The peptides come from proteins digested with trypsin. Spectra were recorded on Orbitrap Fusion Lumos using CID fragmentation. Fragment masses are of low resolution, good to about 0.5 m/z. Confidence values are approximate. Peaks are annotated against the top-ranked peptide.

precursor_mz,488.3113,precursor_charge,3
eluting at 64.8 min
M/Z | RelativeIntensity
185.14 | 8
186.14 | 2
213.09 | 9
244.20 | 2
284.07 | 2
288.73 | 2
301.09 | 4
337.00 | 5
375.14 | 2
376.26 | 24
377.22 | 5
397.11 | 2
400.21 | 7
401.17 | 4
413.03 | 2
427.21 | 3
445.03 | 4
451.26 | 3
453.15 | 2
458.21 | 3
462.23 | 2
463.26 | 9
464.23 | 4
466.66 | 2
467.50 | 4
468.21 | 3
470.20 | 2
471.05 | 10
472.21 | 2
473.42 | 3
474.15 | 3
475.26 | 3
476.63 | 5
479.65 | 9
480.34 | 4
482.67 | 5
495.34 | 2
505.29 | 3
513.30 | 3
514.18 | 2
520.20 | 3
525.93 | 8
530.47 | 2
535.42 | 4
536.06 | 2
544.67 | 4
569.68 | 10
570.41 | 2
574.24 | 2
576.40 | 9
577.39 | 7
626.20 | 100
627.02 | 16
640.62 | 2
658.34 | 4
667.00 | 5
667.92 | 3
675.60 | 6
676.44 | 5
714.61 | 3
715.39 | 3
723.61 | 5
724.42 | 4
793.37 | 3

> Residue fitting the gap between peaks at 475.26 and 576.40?
Between the peaks lies a gap of 101.14, matching threonine (T), for which the residue mass is 101.05.

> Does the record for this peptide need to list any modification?
Yes, namely a TMT 6/10/11-plex tag on K11.

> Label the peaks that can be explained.
376.26 [y1 +K[TMT6plex]], 475.26 [y2 +V], 576.40 [y3 +T], 569.68 [y8(2+)], 626.20 [y9(2+) +I], 213.09 [b2 +LV], 185.14 [a2], 377.22 [y1 iso1]

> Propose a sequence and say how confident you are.
#1 LVIVHPEVTVK[TMT6plex] 99%

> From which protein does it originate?
Gem-associated protein 4 (GEMIN4, P57678), residues 552 to 562.

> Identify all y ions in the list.
y1, y2, y3, y8 and y9.